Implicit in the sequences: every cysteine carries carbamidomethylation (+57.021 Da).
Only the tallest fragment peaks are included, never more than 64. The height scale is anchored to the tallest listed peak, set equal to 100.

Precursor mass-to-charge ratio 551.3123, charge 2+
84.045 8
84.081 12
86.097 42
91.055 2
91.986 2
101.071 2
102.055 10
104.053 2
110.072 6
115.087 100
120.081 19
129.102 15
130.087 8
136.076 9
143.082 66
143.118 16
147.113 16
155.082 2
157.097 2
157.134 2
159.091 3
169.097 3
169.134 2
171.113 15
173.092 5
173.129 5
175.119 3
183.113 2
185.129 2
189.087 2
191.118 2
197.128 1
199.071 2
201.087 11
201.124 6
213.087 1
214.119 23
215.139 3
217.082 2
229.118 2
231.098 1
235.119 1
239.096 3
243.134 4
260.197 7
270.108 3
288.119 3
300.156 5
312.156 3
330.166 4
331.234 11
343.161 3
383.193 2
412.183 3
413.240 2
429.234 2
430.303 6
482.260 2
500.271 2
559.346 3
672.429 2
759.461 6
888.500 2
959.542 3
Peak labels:
- 147.113: y1
- 260.197: y2
- 331.234: y3
- 430.303: y4
- 559.346: y5
- 672.429: y6
- 759.461: y7
- 888.500: y8
- 959.542: y9
- 143.082: b1
- 214.119: b2
- 343.161: b3
- 129.102: y1-H2O
- 130.087: y1-NH3
- 412.183: b4-H2O
- 115.087: a1
- 143.118: int VA-CO
- 157.134: int AL-CO
- 171.113: int VA
- 173.092: int AE-CO
- 173.129: int SL-CO
- 183.113: int SL-H2O
- 185.129: int AL
- 189.087: int ES-CO
- 199.071: int ES-H2O
- 201.087: int AE
- 201.124: int SL
- 215.139: int LE-CO
- 217.082: int ES
- 229.118: int EV
- 243.134: int LE
- 270.108: int AES-H2O
- 288.119: int AES
- 300.156: int EVA
- 312.156: int ESL-H2O
- 330.166: int ESL
- 413.240: int LEVA
- 429.234: int SLEV
- 84.045: imm. E-H2O
- 84.081: imm. K-NH3
- 86.097: imm. L/I
- 102.055: imm. E
Peptide: [Carbamyl]-VAESLEVALK
Posterior probability: 0.90
Other candidates: none in contention
Modifications: carbamylation on the N-terminus; Backbone bonds with an ion: 9 of 9; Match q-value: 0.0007; Observed mass: 1100.610 Da; Stretches of unproven order: none

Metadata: This sample is of Vibrio anguillarum origin. Enzyme used for proteolysis: trypsin. MS instrument: Q Exactive | fragmentation: HCD.